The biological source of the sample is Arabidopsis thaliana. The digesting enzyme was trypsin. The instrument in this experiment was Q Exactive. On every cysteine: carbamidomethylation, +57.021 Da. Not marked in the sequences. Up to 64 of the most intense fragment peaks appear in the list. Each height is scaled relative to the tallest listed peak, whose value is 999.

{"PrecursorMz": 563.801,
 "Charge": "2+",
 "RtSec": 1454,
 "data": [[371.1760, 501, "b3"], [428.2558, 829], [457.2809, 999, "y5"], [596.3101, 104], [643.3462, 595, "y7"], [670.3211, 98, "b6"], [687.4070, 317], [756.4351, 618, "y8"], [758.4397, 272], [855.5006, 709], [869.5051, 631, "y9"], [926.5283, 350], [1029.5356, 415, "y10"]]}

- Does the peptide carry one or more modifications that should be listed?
  Negative.

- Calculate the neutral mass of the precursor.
  Result 1125.587 Da; calc: (m/z − 1.00728) × 2.

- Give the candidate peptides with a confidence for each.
  PCLIGEPGVGK [99%]

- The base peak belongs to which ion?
  m/z 457.2809 represents y5, namely the last 5 residues (PGVGK), charge 1+.

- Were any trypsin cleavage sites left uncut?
  Missed sites: 0.

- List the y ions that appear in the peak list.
  y5, y7, y8, y9 and y10.